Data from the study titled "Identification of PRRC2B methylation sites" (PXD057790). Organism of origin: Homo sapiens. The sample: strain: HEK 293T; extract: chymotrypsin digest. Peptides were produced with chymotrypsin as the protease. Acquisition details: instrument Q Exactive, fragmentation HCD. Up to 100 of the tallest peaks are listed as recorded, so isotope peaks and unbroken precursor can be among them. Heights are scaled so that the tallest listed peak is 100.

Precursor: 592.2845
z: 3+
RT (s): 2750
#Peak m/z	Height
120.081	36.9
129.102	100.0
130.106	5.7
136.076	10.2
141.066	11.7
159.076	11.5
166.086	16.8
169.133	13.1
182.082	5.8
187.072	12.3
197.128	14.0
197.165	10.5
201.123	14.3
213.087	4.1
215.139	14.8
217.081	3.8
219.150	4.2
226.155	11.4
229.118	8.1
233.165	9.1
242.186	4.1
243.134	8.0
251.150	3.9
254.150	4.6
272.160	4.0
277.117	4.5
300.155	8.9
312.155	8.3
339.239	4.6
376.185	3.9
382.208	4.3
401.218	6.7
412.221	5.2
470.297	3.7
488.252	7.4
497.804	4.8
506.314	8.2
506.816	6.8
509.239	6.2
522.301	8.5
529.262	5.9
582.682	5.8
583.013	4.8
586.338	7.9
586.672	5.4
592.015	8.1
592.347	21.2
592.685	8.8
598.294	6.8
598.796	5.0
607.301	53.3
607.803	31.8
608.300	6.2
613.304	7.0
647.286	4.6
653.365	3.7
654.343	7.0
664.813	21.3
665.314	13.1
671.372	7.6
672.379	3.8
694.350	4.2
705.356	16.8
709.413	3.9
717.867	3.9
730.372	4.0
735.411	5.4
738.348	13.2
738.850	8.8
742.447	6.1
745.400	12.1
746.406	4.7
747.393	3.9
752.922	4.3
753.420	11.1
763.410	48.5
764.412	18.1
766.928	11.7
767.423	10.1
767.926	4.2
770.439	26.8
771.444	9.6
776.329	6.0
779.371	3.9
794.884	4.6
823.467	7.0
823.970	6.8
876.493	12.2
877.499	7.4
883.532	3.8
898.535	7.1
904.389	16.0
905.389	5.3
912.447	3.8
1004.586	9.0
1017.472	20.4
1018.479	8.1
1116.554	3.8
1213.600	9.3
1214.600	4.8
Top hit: ADLFDPVIQERHN(deam)GY
Probability: 95%
Theoretical neutral mass: 1773.8322 Da | Error: -0.3 ppm | Protein: Creatine kinase U-type, mitochondrial (CKMT1A, P12532) | Protein positions: 119-133 | Order not fixed by the main ion series: A1-D2, R11-G14
Fragment matches:
Imm-F: 120.081
Imm-Y: 136.076
a2: 159.076
y1: 182.082
b2: 187.072
a3: 272.160
b3: 300.155
internal DPV: 312.155
internal DLF: 376.185
y8(2+): 509.239
y10-H2O(2+): 598.294
y10-H2O(2+) isotope: 598.796
y10(2+): 607.301
y10(2+) isotope: 607.803
y10(2+) 2nd isotope: 608.300
y5: 647.286
y11(2+): 664.813
y11(2+) isotope: 665.314
y12(2+): 738.348
y12(2+) isotope: 738.850
y6: 776.329
y13(2+): 794.884
y7: 904.389
y7 isotope: 905.389
y8: 1017.472
y8 isotope: 1018.479
y9: 1116.554
y10: 1213.600
y10 isotope: 1214.600